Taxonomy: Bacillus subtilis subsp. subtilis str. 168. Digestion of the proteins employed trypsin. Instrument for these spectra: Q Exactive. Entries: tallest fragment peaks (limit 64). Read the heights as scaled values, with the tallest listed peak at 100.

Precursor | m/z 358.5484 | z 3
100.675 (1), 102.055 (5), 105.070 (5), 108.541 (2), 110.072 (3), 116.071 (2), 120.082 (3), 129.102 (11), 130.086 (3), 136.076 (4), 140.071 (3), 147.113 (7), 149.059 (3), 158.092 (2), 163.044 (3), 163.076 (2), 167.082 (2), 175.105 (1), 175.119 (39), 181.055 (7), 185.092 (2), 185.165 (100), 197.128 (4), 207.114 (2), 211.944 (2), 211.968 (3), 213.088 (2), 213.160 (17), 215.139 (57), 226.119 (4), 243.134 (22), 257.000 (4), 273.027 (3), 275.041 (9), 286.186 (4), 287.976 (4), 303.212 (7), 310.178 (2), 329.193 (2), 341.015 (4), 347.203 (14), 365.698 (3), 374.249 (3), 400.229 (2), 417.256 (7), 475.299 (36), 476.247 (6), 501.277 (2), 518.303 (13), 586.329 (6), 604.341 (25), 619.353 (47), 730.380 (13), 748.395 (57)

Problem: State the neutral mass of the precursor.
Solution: M = (m/z − 1.00728) × 3 = 1072.623 Da.

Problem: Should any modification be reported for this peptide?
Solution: The answer is no.

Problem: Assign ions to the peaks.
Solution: 102.055 = immonium E | 158.092 = y1-NH3 | 175.119 = y1 | 185.165 = a2 | 213.160 = b2 | 215.139 = int(IE-CO) | 243.134 = int(IE) | 286.186 = y2-NH3 | 303.212 = y2 | 310.178 = y5²⁺ | 365.698 = y6-H2O²⁺ | 400.229 = y3-NH3 | 417.256 = y3 | 501.277 = y4-NH3 | 518.303 = y4 | 619.353 = y5 | 730.380 = y6-H2O | 748.395 = y6

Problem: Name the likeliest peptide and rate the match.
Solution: IVIETTNKR - almost certain

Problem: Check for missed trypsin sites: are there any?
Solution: The number of missed sites is 1: after K8.